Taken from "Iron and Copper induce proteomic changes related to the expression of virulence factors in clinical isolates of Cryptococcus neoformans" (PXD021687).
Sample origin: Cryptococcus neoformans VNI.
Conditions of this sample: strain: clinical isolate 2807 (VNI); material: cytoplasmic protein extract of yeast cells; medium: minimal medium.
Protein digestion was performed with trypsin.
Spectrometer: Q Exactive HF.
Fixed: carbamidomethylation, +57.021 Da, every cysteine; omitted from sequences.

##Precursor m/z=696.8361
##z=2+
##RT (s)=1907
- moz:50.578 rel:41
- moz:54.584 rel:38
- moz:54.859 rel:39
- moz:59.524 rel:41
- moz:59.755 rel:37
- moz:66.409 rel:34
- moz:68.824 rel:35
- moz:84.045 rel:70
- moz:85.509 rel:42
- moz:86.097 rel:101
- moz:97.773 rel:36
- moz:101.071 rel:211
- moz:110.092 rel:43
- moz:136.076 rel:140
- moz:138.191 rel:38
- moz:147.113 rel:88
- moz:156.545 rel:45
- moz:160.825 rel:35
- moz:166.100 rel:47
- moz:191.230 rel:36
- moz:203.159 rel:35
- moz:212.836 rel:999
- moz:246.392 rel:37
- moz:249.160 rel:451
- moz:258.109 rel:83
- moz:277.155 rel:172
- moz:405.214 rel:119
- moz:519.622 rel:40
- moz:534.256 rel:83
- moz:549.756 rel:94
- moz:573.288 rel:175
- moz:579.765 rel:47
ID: YLQEGQTPEAEK
Est. probability: 90%
Other candidates: none close
Molecular formula: C60H93N15O23; Theoretical neutral mass: 1391.6569 Da; Mass error: +0.6 ppm; Matched intensity: 51%; Bond coverage: 5 of 11; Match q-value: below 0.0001; Protein: dihydroxy-acid dehydratase (CNAG_05497, J9VWV5); Position in protein: 201-212; Species: Cryptococcus neoformans; Order taken from the database: Y1-L2, G5-T7, P8-E11
Fragment matches:
84.05,Imm-E-H2O
86.10,Imm-L/I
101.07,Imm-Q
136.08,Imm-Y
147.11,y1
249.16,a2
258.11,int. QE
277.16,b2
405.21,b3
534.26,b4
549.76,y10-H2O(2+)
573.29,y5